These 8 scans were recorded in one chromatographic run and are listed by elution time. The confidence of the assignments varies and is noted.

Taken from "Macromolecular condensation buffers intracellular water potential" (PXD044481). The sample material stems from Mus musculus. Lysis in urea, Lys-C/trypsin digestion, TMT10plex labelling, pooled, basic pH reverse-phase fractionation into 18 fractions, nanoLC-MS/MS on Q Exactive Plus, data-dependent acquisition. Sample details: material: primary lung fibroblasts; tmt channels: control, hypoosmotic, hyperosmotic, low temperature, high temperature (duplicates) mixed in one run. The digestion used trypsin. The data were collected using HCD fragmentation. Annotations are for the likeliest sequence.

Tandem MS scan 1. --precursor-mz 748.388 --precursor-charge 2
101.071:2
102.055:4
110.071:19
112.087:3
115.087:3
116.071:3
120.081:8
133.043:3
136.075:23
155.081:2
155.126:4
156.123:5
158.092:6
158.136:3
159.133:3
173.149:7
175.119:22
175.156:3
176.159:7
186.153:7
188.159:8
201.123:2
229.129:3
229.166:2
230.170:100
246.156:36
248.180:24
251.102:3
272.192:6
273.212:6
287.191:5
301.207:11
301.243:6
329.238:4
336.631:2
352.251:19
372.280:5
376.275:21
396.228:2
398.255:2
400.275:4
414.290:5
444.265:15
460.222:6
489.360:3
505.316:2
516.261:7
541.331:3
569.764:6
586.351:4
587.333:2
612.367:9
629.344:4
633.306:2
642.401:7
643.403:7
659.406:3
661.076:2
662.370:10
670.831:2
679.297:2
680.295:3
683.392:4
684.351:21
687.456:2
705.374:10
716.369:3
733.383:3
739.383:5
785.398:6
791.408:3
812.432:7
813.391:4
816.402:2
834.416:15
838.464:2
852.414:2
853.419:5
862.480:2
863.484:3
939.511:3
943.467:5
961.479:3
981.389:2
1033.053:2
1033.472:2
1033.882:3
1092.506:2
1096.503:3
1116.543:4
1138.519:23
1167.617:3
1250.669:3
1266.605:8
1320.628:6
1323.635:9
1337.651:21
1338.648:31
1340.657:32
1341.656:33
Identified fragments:
mz,ion
230.170,intact tag
136.075,imm. Y
376.275,y1
684.351,b4
120.081,imm. F
812.432,y5
785.398,a5
739.383,parent-H2O^2
287.191,b1
372.280,a2
400.275,b2
683.392,y4
813.391,b5
102.055,imm. E
1096.503,y7
1033.472,b7
Best hit: [+229.1629]-GLFDEYGSK[+229.1629] plus a sodium ion in place of a proton (+21.982 Da), site not determined [low, 40%]; else something unlisted [low, 60%]

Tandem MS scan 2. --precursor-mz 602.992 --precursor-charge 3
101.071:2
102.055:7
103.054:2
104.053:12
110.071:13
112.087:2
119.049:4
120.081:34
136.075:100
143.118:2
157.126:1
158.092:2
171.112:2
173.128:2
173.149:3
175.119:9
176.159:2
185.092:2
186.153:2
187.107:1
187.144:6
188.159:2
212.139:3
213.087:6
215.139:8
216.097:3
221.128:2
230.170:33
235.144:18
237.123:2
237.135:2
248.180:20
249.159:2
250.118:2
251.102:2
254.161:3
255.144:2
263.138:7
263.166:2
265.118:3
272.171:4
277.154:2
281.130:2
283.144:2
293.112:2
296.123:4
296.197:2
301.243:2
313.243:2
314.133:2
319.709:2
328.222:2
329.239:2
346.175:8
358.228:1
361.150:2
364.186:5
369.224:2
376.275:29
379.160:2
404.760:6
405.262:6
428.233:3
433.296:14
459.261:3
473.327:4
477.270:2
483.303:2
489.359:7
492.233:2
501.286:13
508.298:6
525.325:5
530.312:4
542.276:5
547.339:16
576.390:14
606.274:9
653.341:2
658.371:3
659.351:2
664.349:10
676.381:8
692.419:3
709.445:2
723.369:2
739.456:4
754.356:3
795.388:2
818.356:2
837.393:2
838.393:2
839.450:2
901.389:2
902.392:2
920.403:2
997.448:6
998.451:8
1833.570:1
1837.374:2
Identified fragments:
mz,ion
136.075,imm. Y
230.170,intact tag
501.286,b3
104.053,imm. M
664.349,b4
175.119,y1
998.451,b7+i
508.298,y4-NH3
405.262,y7^2+i
404.760,y7^2
997.448,b7
525.325,y4
272.171,y2
692.419,y6-NH3
254.161,y2-H2O
709.445,y6
255.144,y2-NH3
112.087,imm. R-NH3
795.388,b5
301.243,a1
263.166,y4^2
329.239,b1
158.092,y1-NH3
319.709,y5^2
Best hit: [+229.1629]-VGDYMSDVALPRPR isolated at M+2 [very high, 99%]
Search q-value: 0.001

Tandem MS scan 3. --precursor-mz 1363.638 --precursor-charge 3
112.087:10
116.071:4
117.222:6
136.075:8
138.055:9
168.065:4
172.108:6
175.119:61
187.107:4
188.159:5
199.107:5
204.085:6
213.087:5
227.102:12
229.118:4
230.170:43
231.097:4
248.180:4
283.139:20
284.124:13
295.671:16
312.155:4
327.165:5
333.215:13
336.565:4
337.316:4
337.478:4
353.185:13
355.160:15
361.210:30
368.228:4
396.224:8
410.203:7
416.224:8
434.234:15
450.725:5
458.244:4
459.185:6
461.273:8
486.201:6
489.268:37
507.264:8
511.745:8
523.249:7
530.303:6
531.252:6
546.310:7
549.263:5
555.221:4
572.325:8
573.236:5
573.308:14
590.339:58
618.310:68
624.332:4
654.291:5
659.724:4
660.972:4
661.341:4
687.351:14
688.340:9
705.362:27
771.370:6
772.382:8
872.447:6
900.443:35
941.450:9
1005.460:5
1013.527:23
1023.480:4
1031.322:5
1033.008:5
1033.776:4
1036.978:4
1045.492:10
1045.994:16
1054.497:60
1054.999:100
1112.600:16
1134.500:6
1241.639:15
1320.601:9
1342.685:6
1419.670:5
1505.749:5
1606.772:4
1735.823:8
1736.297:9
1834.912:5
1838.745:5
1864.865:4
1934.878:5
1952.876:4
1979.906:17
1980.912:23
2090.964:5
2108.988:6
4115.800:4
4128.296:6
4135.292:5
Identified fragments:
mz,ion
1054.999,y20^2+i
618.310,b3
175.119,y1
1054.497,y20^2
590.339,y5
230.170,intact tag
489.268,b2
900.443,b6
361.210,b1
705.362,y6
1980.912,b15+i
1013.527,b7
283.139,internal PGQ
1979.906,b15
1045.994,y20-NH3^2
1112.600,b8
295.671,y5^2
355.160,internal QEP
1241.639,b9
573.308,y5-NH3
687.351,y6-H2O
353.185,y6^2
333.215,a1
284.124,internal EPG
227.102,internal EP
112.087,imm. R-NH3
1045.492,y20-H2O^2
688.340,y6-NH3
941.450,y18^2
1320.601,y12-NH3
416.224,internal GTTR
511.745,y9^2
136.075,imm. Y
772.382,b5
396.224,internal PGQI
1735.823,b13
572.325,y5-H2O
461.273,a2
872.447,a6
1342.685,b10
1134.500,y10-NH3
486.201,internal PEGAM
1419.670,y13-NH3
199.107,internal EP-CO
573.236,internal PEGAMS
1505.749,b11
2090.964,y20-NH3
213.087,internal DP
1005.460,y9-NH3
1864.865,b14
187.107,internal SV
624.332,internal PGQIVE
231.097,internal ET
229.118,internal VE
Best hit: [+229.1629]-MQEPGQIVETYTEEDPEGAMSVVSVETTDDGTTRR isolated at M+2 [very high, 99%]
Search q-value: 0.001

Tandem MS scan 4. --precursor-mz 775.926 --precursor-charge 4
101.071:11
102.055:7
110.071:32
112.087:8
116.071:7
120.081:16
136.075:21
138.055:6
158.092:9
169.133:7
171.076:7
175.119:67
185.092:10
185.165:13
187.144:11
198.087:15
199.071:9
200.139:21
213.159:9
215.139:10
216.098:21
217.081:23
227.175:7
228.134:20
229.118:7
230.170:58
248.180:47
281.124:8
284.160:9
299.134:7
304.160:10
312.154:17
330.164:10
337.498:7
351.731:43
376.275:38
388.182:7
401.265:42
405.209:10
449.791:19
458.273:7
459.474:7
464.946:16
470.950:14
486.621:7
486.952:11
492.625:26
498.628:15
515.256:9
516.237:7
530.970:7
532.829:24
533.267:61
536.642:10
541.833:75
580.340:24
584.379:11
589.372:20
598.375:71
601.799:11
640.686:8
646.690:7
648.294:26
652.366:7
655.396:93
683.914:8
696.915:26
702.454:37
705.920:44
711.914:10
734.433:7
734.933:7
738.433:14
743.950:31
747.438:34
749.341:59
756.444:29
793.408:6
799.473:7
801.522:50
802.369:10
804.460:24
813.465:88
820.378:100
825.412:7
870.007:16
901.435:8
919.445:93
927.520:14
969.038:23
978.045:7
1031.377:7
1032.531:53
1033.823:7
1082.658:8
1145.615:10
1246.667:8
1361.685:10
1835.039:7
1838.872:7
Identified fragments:
mz,ion
820.378,y7
655.396,b8^2
919.445,y8
813.465,b11^2
541.833,b6^2
598.375,b7^2
175.119,y1
533.267,y4
749.341,y6
230.170,intact tag
1032.531,y9
801.522,b3
705.920,b9^2
351.731,b2^2
401.265,b3^2
702.454,b2
747.438,b10-H2O^2
756.444,b10^2
696.915,b9-H2O^2
648.294,y5
804.460,b11-H2O^2
532.829,b6-H2O^2
969.038,b14-H2O^2
217.081,internal DT
200.139,internal IN-CO
216.098,internal NT
228.134,internal IN
589.372,b7-H2O^2
449.791,b4^2
312.154,internal DVP
870.007,b12^2
198.087,internal NT-H2O
927.520,b13^2
185.165,internal LV-CO
187.144,internal TL-CO
101.071,imm. Q
1145.615,y10
215.139,internal TL
330.164,internal IDT
185.092,internal PS
405.209,y3
304.160,y2
1361.685,y12
802.369,y7-H2O
213.159,internal LV
515.256,y4-H2O
158.092,y1-NH3
199.071,internal DT-H2O
1246.667,y11
1082.658,b6
112.087,imm. R-NH3
901.435,y8-H2O
388.182,y3-NH3
227.175,internal LL
978.045,b14^2
229.118,internal ID
102.055,imm. E
516.237,y4-NH3
Best hit: [+229.1629]-K[+229.1629]DVPPSINTTNIDTLLVATDQTER isolated at M+1 [very high, 99%]
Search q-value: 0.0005

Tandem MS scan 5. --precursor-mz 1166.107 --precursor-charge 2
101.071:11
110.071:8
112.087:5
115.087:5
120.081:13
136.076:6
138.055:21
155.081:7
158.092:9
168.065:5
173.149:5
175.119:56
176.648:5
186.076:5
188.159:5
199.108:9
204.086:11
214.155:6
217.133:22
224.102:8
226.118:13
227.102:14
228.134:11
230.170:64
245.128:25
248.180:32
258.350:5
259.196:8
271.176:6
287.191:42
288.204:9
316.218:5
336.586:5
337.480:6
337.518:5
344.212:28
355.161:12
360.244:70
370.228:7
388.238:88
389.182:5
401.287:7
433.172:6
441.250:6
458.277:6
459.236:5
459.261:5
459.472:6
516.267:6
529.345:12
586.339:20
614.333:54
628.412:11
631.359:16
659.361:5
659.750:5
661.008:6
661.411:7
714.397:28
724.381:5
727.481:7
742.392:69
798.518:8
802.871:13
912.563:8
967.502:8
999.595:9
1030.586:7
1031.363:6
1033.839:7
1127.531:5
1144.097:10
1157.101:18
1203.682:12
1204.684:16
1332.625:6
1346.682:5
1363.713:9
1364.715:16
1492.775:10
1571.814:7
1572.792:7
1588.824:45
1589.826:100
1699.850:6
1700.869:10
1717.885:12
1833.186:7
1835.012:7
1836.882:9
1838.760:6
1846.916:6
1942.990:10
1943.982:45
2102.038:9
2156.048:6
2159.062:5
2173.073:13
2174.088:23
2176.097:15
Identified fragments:
mz,ion
1589.826,y14+i
388.238,b2
360.244,a2
742.392,b5
230.170,intact tag
175.119,y1
614.333,b4
1943.982,y17+i
1588.824,y14
287.191,b1
714.397,a5
586.339,a4
1157.101,parent-NH3^2
1204.684,y11+i
1364.715,y12+i
227.102,internal PE
120.081,imm. F
226.118,internal QP
1203.682,y11
529.345,y4
355.161,internal PEQ
628.412,y5
228.134,internal VQ
101.071,imm. Q
1942.990,y17
999.595,y9
199.108,internal TP
1363.713,y12
158.092,y1-NH3
288.204,y2
798.518,y7
967.502,b7
259.196,a1
912.563,y8
727.481,y6
370.228,b2-H2O
401.287,y3
271.176,y2-NH3
1699.850,y15-NH3
1127.531,b8
112.087,imm. R-NH3
1346.682,y12-NH3
724.381,b5-H2O
Best hit: [+229.1629]-GTPEQPQC[+57.0215]GFSNAVVQILR isolated at M+1 [high, 90%]

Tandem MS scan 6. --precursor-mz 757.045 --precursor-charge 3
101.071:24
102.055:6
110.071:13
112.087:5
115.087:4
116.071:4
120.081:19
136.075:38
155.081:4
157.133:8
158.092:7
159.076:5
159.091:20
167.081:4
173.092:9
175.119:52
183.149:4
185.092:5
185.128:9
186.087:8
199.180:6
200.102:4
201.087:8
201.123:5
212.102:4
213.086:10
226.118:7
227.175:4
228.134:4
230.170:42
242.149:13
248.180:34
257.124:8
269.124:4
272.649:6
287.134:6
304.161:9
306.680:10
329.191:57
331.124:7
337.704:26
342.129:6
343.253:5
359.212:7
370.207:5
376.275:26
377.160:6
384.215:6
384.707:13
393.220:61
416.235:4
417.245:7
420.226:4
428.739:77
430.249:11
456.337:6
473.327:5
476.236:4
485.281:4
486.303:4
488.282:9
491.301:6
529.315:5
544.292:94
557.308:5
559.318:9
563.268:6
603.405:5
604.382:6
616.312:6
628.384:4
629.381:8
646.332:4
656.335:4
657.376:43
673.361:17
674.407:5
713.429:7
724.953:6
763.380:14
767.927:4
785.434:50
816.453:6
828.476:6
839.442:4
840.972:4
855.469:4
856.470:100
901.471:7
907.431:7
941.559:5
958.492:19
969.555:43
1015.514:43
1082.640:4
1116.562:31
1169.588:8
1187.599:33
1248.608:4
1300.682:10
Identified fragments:
mz,ion
175.119,y1
230.170,intact tag
120.081,imm. F
763.380,b5
907.431,b7
158.092,y1-NH3
102.055,imm. E
563.268,b3
112.087,imm. R-NH3
486.303,y4
476.236,b2
646.332,y5
Best hit: [+229.1629]-MDSLSSGIPDEFIC[+57.0215]PITR isolated at M+2 [very low, 30%]; else something unlisted [moderate, 70%]

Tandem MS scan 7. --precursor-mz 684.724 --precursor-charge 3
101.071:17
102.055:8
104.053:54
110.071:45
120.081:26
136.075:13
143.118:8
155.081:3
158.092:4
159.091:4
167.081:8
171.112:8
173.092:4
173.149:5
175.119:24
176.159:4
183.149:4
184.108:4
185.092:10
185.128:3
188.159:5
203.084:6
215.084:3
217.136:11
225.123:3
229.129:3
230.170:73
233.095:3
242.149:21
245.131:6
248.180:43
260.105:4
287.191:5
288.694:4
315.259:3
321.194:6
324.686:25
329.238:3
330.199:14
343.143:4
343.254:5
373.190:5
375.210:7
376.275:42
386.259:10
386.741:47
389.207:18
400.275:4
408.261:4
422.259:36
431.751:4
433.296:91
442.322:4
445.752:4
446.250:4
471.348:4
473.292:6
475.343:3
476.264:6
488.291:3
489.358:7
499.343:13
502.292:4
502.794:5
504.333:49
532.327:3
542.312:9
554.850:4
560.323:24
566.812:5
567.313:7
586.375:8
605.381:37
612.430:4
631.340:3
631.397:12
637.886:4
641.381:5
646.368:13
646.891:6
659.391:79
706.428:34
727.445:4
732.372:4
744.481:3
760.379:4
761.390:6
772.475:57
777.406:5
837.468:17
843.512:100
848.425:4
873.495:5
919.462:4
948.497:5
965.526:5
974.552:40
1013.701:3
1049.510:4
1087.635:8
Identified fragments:
mz,ion
843.512,b7
433.296,y2
659.391,b5
230.170,intact tag
772.475,b6
104.053,imm. M
504.333,y3
376.275,y1
974.552,b8
605.381,y4
706.428,y5
560.323,b4
242.149,internal LQ
837.468,y6
101.071,imm. Q
631.397,a5
217.136,internal ML-CO
386.259,b2
542.312,b4-H2O
1087.635,b9
203.084,internal AM
245.131,internal ML
473.292,b3
965.526,y7
287.191,b1
641.381,b5-H2O
373.190,internal MLQ
948.497,y7-NH3
260.105,internal QM
173.092,internal TA
744.481,a6
155.081,internal TA-H2O
185.128,internal LA
532.327,a4
215.084,internal MT-H2O
233.095,internal MT
Best hit: [+229.1629]-GVSSVLAMLQMTTAGK[+229.1629] [very high, 99%]
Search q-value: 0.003; Peptide ends: one end was not made by the enzyme

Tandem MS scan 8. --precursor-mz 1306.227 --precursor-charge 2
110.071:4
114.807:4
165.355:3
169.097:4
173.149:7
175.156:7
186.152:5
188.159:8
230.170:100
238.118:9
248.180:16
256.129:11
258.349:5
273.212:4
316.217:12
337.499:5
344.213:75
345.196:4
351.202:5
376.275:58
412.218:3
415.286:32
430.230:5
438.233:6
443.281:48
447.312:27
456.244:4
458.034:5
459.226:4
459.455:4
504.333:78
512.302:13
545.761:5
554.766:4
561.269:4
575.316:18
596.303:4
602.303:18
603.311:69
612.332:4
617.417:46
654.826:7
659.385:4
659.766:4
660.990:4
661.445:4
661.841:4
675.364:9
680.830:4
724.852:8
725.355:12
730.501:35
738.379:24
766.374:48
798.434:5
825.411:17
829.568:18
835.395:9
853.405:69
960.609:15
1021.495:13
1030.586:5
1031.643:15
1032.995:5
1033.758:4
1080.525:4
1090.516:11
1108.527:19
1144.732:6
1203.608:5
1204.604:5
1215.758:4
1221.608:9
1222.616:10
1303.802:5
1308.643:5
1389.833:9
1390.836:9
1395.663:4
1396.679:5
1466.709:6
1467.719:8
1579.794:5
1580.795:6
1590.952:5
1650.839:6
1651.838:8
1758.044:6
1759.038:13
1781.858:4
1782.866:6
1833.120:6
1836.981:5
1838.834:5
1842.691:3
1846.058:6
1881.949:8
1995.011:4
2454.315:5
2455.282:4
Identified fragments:
mz,ion
230.170,intact tag
504.333,y3
344.213,b1
603.311,b3
853.405,b5
376.275,y1
443.281,b2
766.374,b4
617.417,y4
730.501,y5
415.286,a2
447.312,y2
738.379,a4
1108.527,b8
829.568,y6
575.316,a3
825.411,a5
960.609,y7
1031.643,y8
1021.495,b7
1759.038,y16+i
316.217,a1
256.129,internal SPA
1090.516,b8-H2O
1222.616,b9+i
1390.836,y12+i
238.118,internal SPA-H2O
1221.608,b9
1389.833,y12
835.395,b5-H2O
1651.838,b14+i
1467.719,b12+i
1580.795,b13+i
1782.866,b15+i
1144.732,y9
1650.839,b14
1466.709,b12
1758.044,y16
1308.643,b10
1204.604,b9-H2O+i
1203.608,b9-H2O
1579.794,b13
1080.525,a8
1781.858,b15
1215.758,y10
456.244,internal PASIS
1395.663,b11
169.097,internal PA
Best hit: [+229.1629]-NVC[+57.0215]YSPASISSALAMVLLGAK[+229.1629] isolated at M+1 [very high, 99%]
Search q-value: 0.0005